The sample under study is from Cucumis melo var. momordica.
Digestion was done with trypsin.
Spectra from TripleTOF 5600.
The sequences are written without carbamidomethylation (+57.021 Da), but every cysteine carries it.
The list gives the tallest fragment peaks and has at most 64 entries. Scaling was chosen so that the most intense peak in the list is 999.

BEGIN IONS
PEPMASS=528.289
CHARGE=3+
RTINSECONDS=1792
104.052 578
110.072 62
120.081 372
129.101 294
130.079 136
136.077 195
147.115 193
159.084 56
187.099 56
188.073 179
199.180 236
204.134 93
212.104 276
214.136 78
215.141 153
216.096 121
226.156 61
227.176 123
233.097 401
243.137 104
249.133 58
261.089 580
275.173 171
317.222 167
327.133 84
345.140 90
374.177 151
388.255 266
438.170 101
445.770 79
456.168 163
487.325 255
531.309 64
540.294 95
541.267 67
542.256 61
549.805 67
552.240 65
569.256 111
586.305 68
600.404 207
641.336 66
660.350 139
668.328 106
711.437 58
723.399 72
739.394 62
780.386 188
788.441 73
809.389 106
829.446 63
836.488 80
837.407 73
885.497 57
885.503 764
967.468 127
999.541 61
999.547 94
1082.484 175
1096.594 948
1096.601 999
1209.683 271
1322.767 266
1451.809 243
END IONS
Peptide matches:
  MEIIPNPKEVDGIK (very high)
Mods: none | Formula: C70H119N17O22S | Explained intensity: 51% | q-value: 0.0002 | Protein: UTP--glucose-1-phosphate uridylyltransferase (E5676_scaffold451G001650, A0A5D3BPF1) | Organism: Cucumis melo | Order not shown by the fragments: V10-D11, G12-I13
Peak labels:
m/z 1096.601: y_10
m/z 885.503: y_8
m/z 261.089: b_2
m/z 104.052: imm M
m/z 233.097: a_2
m/z 129.101: y_1-H2O
m/z 212.104: internal-PN
m/z 1209.683: y_11
m/z 1322.767: y_12
m/z 1451.809: y_13
m/z 199.180: internal-II-CO
m/z 147.115: y_1
m/z 317.222: y_3
m/z 374.177: b_3
m/z 660.350: y_6
m/z 227.176: internal-II
m/z 540.294: y_10-NH3^2
m/z 999.547: y_9
m/z 788.441: y_7
m/z 531.309: y_5
m/z 226.156: internal-PK